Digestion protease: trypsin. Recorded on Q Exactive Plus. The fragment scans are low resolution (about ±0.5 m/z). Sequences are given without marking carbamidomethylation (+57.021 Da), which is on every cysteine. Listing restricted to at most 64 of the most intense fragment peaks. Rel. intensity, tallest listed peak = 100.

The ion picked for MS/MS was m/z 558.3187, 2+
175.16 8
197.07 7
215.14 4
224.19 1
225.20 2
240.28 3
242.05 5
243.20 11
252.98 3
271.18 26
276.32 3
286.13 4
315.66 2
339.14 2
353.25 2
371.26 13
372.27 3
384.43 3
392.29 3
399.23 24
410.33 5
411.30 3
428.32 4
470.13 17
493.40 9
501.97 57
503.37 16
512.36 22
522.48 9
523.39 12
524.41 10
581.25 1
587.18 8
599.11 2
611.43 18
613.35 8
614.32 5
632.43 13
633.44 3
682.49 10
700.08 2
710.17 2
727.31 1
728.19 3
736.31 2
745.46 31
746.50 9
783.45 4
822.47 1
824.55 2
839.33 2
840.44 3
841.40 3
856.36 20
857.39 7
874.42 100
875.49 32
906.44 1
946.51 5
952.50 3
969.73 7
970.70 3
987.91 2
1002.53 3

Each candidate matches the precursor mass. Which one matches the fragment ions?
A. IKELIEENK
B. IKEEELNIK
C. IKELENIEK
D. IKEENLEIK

The answer is C.

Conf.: 99%
Fragment ions:
276.32 y2
503.37 y4
632.43 y5
745.46 y6
874.42 y7
1002.53 y8
501.97 y8^2
242.05 b2
371.26 b3
613.35 b5
840.44 b7
969.73 b8
856.36 y7-18
225.20 b2-17
353.25 b3-18
822.47 b7-18
952.50 b8-17
633.44 y5+i
746.50 y6+i
875.49 y7+i
970.70 b8+i